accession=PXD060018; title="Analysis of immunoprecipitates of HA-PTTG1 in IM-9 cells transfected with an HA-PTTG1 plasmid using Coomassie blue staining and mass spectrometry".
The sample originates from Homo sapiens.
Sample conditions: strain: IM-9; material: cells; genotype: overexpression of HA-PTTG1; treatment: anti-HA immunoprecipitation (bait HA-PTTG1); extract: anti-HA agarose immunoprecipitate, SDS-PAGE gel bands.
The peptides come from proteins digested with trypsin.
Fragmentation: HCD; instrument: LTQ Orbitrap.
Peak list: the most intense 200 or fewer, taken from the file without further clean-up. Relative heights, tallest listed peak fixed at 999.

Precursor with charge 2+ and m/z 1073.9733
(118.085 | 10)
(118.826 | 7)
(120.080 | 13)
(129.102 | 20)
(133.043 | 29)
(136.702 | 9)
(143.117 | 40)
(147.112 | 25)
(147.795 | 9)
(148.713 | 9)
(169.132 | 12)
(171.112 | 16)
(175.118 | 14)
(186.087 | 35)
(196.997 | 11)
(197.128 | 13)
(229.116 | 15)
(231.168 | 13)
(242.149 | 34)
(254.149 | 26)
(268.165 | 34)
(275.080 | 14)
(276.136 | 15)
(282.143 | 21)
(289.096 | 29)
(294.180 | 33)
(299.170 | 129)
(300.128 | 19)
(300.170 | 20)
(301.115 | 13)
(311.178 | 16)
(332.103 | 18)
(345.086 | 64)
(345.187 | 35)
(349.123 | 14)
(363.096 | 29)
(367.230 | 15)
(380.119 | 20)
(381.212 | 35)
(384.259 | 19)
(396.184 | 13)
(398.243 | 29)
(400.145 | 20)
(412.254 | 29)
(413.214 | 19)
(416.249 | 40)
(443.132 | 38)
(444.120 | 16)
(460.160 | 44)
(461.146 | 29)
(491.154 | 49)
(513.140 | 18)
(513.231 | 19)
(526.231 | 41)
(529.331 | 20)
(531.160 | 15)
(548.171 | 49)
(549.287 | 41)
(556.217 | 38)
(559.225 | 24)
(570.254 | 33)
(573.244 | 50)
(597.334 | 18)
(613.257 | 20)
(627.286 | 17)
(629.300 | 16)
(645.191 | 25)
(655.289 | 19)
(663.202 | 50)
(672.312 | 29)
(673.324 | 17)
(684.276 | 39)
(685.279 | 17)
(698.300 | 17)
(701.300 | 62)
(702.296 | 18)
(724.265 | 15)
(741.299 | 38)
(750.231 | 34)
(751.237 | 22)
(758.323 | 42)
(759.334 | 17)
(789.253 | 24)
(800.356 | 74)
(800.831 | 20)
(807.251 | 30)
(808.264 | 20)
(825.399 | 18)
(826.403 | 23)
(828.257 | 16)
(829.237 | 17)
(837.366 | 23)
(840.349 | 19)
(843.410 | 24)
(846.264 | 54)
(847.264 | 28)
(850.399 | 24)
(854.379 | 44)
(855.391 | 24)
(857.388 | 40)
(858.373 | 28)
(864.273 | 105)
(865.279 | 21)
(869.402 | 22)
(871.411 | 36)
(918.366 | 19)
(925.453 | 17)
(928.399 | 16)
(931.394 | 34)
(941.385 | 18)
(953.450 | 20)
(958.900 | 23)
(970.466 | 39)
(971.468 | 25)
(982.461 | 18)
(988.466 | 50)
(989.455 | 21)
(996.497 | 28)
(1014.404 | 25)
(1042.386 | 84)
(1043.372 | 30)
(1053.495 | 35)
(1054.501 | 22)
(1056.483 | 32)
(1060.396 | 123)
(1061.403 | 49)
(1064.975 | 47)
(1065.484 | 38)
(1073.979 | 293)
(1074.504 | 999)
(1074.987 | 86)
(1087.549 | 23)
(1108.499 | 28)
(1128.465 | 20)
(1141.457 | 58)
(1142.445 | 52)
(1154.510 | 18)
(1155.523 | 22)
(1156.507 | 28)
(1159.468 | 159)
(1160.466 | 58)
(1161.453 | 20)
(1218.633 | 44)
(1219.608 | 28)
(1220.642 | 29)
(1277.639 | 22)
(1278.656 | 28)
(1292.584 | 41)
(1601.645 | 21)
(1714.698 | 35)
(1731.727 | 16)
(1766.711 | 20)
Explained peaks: {"118.085": "y1", "231.168": "y2", "416.249": "y4", "529.331": "y5", "1087.549": "y10", "363.096": "b3", "491.154": "b4", "548.171": "b5", "663.202": "b6", "750.231": "b7", "807.251": "b8", "864.273": "b9", "1060.396": "b11", "1159.468": "b12", "345.086": "b3-18", "645.191": "b6-18", "846.264": "b9-18", "1042.386": "b11-18", "1043.372": "b11-17", "1141.457": "b12-18", "1142.445": "b12-17", "1064.975": "prec-18^2", "1073.979": "prec^2", "254.149": "internal GPV", "299.170": "internal GQL", "300.128": "internal NGQ", "301.115": "internal QGD", "332.103": "internal C(cam)NG", "412.254": "internal LQGI", "413.214": "internal NGQL", "460.160": "internal C(cam)NGQ", "461.146": "internal C(cam)QGD", "627.286": "internal PVVC(cam)NG", "133.043": "imm C(cam)", "751.237": "b7 iso1", "847.264": "b9-18 iso1", "865.279": "b9 iso1", "1061.403": "b11 iso1", "1065.484": "prec-18^2 iso1", "1160.466": "b12 iso1"}
Top hit: DSC(cam)QGDSGGPVVC(cam)NGQLQGIV
Assignment confidence: 0.99
Other contenders: n/a
Chemical formula: C85H139N27O34S2 | Calculated mass: 2145.9419 Da | Error: -4.6 ppm | Share of listed intensity explained: 35% | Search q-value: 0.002 | Observed mass: 2145.932 Da | Cleavage: one end was not made by the enzyme